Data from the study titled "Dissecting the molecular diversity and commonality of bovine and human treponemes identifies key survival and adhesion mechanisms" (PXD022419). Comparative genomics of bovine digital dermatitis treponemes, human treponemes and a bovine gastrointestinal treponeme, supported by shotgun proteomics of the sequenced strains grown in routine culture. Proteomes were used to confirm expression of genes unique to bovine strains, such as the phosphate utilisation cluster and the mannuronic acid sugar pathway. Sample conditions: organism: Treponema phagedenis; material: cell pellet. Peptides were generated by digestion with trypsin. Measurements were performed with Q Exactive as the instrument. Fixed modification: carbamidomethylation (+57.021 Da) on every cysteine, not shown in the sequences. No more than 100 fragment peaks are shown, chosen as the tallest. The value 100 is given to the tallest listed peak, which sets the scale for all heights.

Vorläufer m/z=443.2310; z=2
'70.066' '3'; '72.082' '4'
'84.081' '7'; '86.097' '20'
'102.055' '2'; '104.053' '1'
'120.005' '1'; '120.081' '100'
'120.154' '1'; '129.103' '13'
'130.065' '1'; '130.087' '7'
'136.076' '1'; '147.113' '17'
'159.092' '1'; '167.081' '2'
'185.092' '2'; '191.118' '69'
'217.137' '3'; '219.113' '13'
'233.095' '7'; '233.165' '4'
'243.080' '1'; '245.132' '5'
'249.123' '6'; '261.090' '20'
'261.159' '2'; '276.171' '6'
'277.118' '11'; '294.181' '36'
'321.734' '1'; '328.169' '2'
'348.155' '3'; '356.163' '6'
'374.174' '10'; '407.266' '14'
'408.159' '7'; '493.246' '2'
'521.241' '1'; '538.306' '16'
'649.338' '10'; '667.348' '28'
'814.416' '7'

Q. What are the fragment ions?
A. 84.081: K-NH3 immonium; 86.097: L/I immonium; 102.055: E immonium; 104.053: M immonium; 120.081: F immonium; 129.103: y1-H2O; 130.087: y1-NH3; 147.113: y1; 191.118: a2; 217.137: int ML-CO; 219.113: b2; 233.095: int EM-CO; 233.165: int LF-CO; 243.080: int EM-H2O; 245.132: int ML; 249.123: int FE-CO; 261.090: int EM; 261.159: int LF; 276.171: y2-H2O; 277.118: int FE; 294.181: y2; 348.155: b3; 356.163: int EML-H2O; 374.174: int EML; 407.266: y3; 408.159: int FEM; 521.241: int FEML; 538.306: y4; 649.338: y5-H2O; 667.348: y5; 814.416: y6

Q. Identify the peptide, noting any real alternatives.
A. AFEMLFK (99%)